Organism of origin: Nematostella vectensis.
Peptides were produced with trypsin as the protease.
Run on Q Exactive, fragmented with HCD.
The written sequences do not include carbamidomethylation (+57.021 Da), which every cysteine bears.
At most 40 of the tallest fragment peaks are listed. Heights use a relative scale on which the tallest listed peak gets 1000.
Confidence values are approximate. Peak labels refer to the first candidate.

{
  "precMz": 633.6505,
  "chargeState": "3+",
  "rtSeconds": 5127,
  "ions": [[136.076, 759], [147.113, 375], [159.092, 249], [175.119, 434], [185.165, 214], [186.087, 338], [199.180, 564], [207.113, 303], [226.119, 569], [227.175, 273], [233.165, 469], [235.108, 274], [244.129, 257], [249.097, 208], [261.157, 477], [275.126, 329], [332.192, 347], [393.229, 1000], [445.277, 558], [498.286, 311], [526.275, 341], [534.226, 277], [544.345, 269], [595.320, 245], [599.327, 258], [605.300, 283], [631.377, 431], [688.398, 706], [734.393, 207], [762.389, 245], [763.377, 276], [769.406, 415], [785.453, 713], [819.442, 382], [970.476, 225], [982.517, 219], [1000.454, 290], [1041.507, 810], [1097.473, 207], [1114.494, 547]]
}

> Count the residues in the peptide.
Residues: 17.

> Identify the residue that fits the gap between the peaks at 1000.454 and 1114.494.
That is a gap of 114.040, so it matches asparagine (N) (residue mass 114.043).

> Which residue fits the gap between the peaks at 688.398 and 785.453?
Observed 97.055, residue mass 97.053, matched to proline (P).

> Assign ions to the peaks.
393.23 y(8) 2+; 785.45 y(8); 688.40 y(7); 445.28 y(4); 1114.49 b(9); 261.16 b(2); 233.17 a(2); 631.38 y(6); 147.11 y(1); 332.19 y(3); 526.28 b(4); 186.09 internal AN; 1000.45 b(8); 544.35 y(5); 244.13 y(2)-NH3; 1097.47 b(9)-NH3

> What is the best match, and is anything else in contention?
LFQHPDFDNPGSVLANK
Estimated confidence: very high, 99%
Other contenders: none in contention

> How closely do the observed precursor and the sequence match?
Expected m/z 633.6514; deviation -1.4 ppm.